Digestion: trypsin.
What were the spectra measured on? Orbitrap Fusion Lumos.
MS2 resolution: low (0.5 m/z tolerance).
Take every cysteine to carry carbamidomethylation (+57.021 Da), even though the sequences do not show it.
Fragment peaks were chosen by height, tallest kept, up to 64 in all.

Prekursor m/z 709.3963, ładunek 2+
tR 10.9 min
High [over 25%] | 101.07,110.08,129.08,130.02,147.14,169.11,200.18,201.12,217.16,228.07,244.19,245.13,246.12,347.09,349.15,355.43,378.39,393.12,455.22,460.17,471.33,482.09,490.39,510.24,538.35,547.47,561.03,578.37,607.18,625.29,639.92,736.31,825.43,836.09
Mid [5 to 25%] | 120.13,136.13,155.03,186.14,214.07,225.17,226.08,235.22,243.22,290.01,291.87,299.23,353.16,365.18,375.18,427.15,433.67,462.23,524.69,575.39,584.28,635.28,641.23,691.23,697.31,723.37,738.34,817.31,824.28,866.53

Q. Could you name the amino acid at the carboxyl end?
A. Lysine (K)

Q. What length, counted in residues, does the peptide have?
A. 12 residues long.

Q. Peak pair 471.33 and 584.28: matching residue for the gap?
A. Spacing 112.95 -> leucine or isoleucine (L/I), residue mass 113.08.

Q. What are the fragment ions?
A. 147.14: y1; 244.19: y2; 471.33: y4; 584.28: y5; 697.31: y6; 825.43: y7; 129.08: y1-H2O; 226.08: y2-H2O; 575.39: b5-H2O; 217.16: a2; 136.13: imm Y

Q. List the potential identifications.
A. LMQGYQIIVQPK, probability 99%

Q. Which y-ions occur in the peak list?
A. y1, y2, y4, y5, y6 and y7.

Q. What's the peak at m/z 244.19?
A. The identity of the m/z 244.19 peak is y2: the last 2 residues (PK), charge 1+.

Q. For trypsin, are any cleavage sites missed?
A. There are none.